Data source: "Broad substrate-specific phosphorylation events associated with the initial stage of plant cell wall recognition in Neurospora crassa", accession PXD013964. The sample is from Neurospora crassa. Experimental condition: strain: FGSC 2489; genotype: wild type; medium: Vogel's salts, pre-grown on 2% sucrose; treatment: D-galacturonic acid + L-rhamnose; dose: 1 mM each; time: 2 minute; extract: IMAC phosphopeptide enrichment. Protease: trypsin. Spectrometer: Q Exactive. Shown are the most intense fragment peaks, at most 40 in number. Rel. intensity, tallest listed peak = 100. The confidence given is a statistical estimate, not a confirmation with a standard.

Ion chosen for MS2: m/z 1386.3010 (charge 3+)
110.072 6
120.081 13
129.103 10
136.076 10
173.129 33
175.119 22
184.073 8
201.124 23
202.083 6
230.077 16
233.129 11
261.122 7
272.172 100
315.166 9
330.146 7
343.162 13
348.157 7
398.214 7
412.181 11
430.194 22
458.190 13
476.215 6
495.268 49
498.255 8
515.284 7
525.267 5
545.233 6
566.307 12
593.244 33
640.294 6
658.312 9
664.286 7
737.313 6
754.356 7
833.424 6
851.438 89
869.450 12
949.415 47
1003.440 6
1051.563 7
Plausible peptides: {"SLNDLDGGIGGFGFTGQHNPIAYNSPYSQSIPSTAPGS[Phospho]PR": "high"}
Modifications: phosphorylation on S38
Calculated monoisotopic mass: 4155.8964 Da
Explained intensity: 90%
Backbone bonds with an ion: 9 of 39
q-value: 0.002
Residues whose order the peaks leave open: S1-L2, L5-D6, G7-I31, P32-T34, P36-S38
Assigned peaks: 175.119 (y1+), 272.172 (y2+), 593.244 (y5+), 664.286 (y6+), 949.415 (y9+), 201.124 (b2+), 315.166 (b3+), 430.194 (b4+), 658.312 (b6+), 398.214 (y4-H3PO4+), 495.268 (y5-H3PO4+), 566.307 (y6-H3PO4+), 851.438 (y9-H3PO4+), 1051.563 (y11-H3PO4+), 412.181 (b4-H2O+), 525.267 (b5-H2O+), 640.294 (b6-H2O+), 173.129 (a2+), 184.073 (int NS-H2O), 202.083 (int NS), 230.077 (int ND), 233.129 (int PY-CO), 261.122 (int PY), 330.146 (int SPY-H2O), 343.162 (int LND), 348.157 (int SPY), 458.190 (int NDLD), 476.215 (int PYSQ), 110.072 (imm H), 120.081 (imm F), 136.076 (imm Y)